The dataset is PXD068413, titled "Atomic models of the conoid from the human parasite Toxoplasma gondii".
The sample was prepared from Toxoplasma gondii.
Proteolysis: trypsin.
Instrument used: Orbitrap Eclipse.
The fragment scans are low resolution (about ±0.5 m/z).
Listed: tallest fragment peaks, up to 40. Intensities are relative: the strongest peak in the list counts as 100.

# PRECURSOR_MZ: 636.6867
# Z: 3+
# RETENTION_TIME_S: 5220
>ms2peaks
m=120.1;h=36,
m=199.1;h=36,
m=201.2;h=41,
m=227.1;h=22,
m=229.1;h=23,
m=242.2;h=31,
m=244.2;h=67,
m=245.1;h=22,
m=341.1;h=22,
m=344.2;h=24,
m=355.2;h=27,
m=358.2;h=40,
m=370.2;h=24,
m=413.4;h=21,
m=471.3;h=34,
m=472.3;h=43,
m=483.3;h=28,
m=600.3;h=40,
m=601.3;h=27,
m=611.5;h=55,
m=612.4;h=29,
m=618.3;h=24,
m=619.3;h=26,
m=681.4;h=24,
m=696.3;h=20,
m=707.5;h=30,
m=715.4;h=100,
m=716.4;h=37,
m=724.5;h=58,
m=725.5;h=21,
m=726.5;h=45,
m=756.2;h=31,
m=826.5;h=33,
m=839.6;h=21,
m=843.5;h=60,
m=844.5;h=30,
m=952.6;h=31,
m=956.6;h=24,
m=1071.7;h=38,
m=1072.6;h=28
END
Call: LLQQQLLDLQDELNPK
Conf.: very high
Molecular formula: C84H142N22O28; Monoisotopic mass: 1907.0364 Da; Mass error: +1.0 ppm; Share of listed intensity explained: 63%; Cleavages seen: 12 of 15; Source protein: Uncharacterized protein (TGME49_247050, S8EV82); Protein positions: 2161-2176; Taxon: Toxoplasma gondii; Measured neutral mass: 1907.038 Da; Stretches of unproven order: L1-Q3, P15-K16
Assignments:
244.2 y2
358.2 y3
471.3 y4
600.3 y5
715.4 y6
843.5 y7
956.6 y8
1071.7 y9
355.2 b3
483.3 b4
611.5 b5
724.5 b6
952.6 b8
341.1 y3-NH3
826.5 y7-NH3
199.1 a2
227.1 b2 or y2-NH3
612.4 b5 isotope
716.4 y6 isotope
725.5 b6 isotope
844.5 y7 isotope
1072.6 y9 isotope